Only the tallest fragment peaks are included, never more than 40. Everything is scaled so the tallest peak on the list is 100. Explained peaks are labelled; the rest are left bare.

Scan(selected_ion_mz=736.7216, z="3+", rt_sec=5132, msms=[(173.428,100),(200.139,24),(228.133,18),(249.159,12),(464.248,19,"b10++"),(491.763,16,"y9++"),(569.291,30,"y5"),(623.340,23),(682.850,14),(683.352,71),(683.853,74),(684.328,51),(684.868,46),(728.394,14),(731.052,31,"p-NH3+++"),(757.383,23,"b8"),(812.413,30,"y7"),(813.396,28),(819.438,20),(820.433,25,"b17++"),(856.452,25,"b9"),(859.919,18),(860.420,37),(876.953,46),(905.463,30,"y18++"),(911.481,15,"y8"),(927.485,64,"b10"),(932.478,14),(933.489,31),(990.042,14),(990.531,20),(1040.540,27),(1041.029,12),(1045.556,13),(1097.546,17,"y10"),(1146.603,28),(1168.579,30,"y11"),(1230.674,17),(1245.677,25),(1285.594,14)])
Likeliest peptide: KGNVTAADVAIADAVKN[Deamidated]TSFSK 99%
Elemental formula: C95H158N26O34
Calculated mass: 2207.1434 Da
Mass error: -0.2 ppm
Matched intensity: 30%
Protein match: Glucan-binding YG repeat protein (ABID13_002364, A0ABV2FXG7)
Organism: Enterocloster citroniae
Observed mass: 2207.143 Da
Order not shown by the fragments: K1-V4, T5-D8, K16-N17, T18-K22

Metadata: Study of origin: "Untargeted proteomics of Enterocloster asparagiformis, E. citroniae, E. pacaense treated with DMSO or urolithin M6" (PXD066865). Sample conditions: material: cell lysate; treatment: vehicle (DMSO); time: 4 h. Protease used: trypsin. MS used: Orbitrap Fusion.